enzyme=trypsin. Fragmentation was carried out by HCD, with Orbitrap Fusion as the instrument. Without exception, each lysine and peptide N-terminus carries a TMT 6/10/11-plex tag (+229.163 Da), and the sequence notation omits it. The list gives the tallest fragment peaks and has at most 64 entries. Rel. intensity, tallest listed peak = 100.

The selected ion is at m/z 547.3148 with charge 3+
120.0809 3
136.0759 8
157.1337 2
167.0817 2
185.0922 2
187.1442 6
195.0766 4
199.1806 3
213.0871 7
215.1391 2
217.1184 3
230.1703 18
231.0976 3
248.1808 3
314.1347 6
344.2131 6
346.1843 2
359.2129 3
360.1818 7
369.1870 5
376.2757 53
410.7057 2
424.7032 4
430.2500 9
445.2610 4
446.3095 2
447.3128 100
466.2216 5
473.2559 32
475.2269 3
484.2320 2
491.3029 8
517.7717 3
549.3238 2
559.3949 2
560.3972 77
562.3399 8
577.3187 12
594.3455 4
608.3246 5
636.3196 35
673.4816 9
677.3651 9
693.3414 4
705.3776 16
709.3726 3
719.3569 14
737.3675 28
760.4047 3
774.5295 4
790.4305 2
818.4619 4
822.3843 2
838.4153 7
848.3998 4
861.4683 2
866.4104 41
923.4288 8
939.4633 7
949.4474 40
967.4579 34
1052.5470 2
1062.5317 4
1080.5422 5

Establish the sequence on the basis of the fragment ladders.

Neutral mass 1638.923 Da (precursor m/z 547.3148, 3+).

The y ions, taken from the C-terminus, build up from water plus a proton (19.018):
y1 376.2757: +357.2579 = K(+229.16)
y2 447.3128: +71.0371 = A
y3 560.3972: +113.0844 = L/I
y4 673.4816: +113.0844 = L/I
y5 774.5295: +101.0479 = T
Going from the last y ion to the whole peptide (MH+): 865.40 = a gap that this step does not resolve

The b ladder begins at 1.007 (a proton) and is read from the N-terminus:
b1 344.2131: +343.2058 = N with the terminal +229.16
b2 473.2559: +129.0428 = E
b3 636.3196: +163.0637 = Y
b4 737.3675: +101.0479 = T
b5 866.4104: +129.0429 = E
b6 967.4579: +101.0475 = T
b7 1080.5422: +113.0843 = L/I
MH+ less water exceeds the last b ion by 541.38, corresponding to a gap that this step does not resolve

The peptide comes out as NEYTETIIAK, calculated mass 1638.923 Da. The ladders do not distinguish L from I.

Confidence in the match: 0.99
Labelled peaks:
m/z 376.2757: y1
m/z 447.3128: y2
m/z 560.3972: y3
m/z 673.4816: y4
m/z 774.5295: y5
m/z 344.2131: b1
m/z 473.2559: b2
m/z 636.3196: b3
m/z 737.3675: b4
m/z 866.4104: b5
m/z 967.4579: b6
m/z 1080.5422: b7
m/z 719.3569: b4-18
m/z 848.3998: b5-18
m/z 949.4474: b6-18
m/z 1062.5317: b7-18
m/z 445.2610: a2
m/z 608.3246: a3
m/z 709.3726: a4
m/z 838.4153: a5
m/z 939.4633: a6
m/z 1052.5470: a7
m/z 187.1442: internal TI-28
m/z 213.0871: internal TE-18
m/z 215.1391: internal TI
m/z 231.0976: internal TE
m/z 136.0759: imm. Y
m/z 230.1703: cleaved tag
Likely also present: EAFQLM(+15.99)DADK, 3+, precursor 547.96. Ions: b2 430.2500, y2 491.3029, y3 562.3399, b3 577.3187, y4 677.3651, b4 705.3776, b5 818.4619